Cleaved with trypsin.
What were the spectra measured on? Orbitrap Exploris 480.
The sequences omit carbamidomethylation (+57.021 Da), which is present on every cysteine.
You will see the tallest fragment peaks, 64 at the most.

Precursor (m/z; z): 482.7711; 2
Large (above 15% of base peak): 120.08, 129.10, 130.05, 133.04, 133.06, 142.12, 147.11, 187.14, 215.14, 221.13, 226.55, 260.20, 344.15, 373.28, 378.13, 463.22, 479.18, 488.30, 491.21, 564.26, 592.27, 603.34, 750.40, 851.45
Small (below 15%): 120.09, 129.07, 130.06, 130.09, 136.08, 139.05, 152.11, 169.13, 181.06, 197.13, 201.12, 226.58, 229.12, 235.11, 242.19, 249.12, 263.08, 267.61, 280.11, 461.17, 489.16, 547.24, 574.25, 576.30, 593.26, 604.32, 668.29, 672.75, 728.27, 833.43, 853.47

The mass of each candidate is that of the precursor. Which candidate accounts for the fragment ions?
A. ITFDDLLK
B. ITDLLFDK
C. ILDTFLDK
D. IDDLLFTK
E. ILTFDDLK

Option A.

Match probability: 0.99
Ions assigned: immonium F (120.08); y1-18 (129.10); y1-17 (130.09); y1 (147.11); a2 (187.14); b2-18 (197.13); internal DL-28 (201.12); b2 (215.14); internal TF-28 (221.13); internal DL (229.12); y2-18 (242.19); internal TF (249.12); y2 (260.20); internal DDL (344.15); y3 (373.28); internal FDD (378.13); internal TFDD (479.18); y4 (488.30); internal FDDL (491.21); a5 (564.26); b5-18 (574.25); b5 (592.27); y5 (603.34); y6 (750.40); y7 (851.45)